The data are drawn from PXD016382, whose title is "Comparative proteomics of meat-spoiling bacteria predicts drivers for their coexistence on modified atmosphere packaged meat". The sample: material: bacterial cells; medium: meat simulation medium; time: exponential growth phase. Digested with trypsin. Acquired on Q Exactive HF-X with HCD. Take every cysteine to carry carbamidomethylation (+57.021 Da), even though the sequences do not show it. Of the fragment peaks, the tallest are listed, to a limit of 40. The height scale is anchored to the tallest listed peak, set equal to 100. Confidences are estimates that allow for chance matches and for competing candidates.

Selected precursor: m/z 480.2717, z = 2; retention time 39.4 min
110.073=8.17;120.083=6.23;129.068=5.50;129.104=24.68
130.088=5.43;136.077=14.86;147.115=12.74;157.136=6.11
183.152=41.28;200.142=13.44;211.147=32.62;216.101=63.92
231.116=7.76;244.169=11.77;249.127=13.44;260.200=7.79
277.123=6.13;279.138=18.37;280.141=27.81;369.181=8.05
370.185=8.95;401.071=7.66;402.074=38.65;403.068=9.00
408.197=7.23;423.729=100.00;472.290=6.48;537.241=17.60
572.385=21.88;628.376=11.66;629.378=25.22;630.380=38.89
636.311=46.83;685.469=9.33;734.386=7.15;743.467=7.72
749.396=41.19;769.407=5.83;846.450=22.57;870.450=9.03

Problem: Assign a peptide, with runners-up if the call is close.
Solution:
1. LPLVECTK | 0.99

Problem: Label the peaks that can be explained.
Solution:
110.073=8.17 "unassigned";120.083=6.23 "unassigned";129.068=5.50 "unassigned";129.104=24.68 "y1-H2O"
130.088=5.43 "y1-NH3";136.077=14.86 "unassigned";147.115=12.74 "y1";157.136=6.11 "unassigned"
183.152=41.28 "a2";200.142=13.44 "unassigned";211.147=32.62 "b2";216.101=63.92 "unassigned"
231.116=7.76 "unassigned";244.169=11.77 "unassigned";249.127=13.44 "unassigned";260.200=7.79 "unassigned"
277.123=6.13 "unassigned";279.138=18.37 "unassigned";280.141=27.81 "unassigned";369.181=8.05 "unassigned"
370.185=8.95 "unassigned";401.071=7.66 "unassigned";402.074=38.65 "unassigned";403.068=9.00 "unassigned"
408.197=7.23 "y3";423.729=100.00 "y7²⁺";472.290=6.48 "unassigned";537.241=17.60 "y4"
572.385=21.88 "unassigned";628.376=11.66 "unassigned";629.378=25.22 "unassigned";630.380=38.89 "unassigned"
636.311=46.83 "y5";685.469=9.33 "unassigned";734.386=7.15 "unassigned";743.467=7.72 "unassigned"
749.396=41.19 "y6";769.407=5.83 "unassigned";846.450=22.57 "y7";870.450=9.03 "unassigned"

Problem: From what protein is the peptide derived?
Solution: 4-hydroxy-tetrahydrodipicolinate synthase (dapA, A0AAW9JYF3, Carnobacterium maltaromaticum), residues 271 to 278.

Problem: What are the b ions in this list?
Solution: b2.